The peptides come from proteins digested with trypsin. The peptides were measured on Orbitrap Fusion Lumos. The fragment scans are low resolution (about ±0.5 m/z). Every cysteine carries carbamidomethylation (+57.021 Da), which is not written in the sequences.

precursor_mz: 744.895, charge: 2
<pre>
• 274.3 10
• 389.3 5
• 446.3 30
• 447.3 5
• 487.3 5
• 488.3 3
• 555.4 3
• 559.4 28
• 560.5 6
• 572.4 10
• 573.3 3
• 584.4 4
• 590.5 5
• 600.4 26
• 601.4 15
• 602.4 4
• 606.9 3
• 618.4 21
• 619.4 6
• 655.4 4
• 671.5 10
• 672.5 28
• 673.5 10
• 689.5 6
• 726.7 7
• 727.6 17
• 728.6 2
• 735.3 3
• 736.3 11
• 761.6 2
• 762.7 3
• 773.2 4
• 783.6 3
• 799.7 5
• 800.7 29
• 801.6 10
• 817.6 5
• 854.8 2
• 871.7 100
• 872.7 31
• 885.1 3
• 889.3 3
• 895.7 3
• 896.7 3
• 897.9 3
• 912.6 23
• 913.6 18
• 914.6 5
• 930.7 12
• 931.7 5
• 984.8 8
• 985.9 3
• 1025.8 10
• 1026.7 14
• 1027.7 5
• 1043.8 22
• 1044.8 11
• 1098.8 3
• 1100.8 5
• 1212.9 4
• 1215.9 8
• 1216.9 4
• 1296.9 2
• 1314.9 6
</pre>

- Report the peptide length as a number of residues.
  A total of 13 residues.

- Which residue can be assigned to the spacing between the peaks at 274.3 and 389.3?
  They sit 115.0 apart, and that matches aspartate (D) (residue mass 115.0).

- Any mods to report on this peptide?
  Modifications to report: none.

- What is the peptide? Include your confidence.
  1. EFNNIAQILGDVR - very high, 99%

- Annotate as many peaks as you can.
  274.3 (y2), 389.3 (y3), 446.3 (y4), 559.4 (y5), 672.5 (y6), 800.7 (y7), 871.7 (y8), 984.8 (y9), 1098.8 (y10), 1212.9 (y11), 618.4 (b5), 689.5 (b6), 817.6 (b7), 930.7 (b8), 1043.8 (b9), 1100.8 (b10), 1215.9 (b11), 1314.9 (b12), 783.6 (y7-17), 854.8 (y8-17), 487.3 (b4-18), 600.4 (b5-18), 671.5 (b6-18), 799.7 (b7-18), 912.6 (b8-18), 1025.8 (b9-18), 1026.7 (b9-17), 1296.9 (b12-18), 590.5 (a5), 736.3 (p-18^2), 447.3 (y4 13C), 560.5 (y5 13C), 619.4 (b5 13C), 673.5 (y6 13C), 801.6 (y7 13C), 872.7 (y8 13C), 931.7 (b8 13C), 985.9 (y9 13C), 1027.7 (b9-17 13C), 1044.8 (b9 13C), 1216.9 (b11 13C)

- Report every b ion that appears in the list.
  b5, b6, b7, b8, b9, b10, b11 and b12.

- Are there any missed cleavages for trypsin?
  No, none.

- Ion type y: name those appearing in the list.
  y2, y3, y4, y5, y6, y7, y8, y9, y10 and y11.

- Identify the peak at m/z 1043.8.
  It is b9 at m/z 1043.8: the first 9 residues (EFNNIAQIL), charge 1+.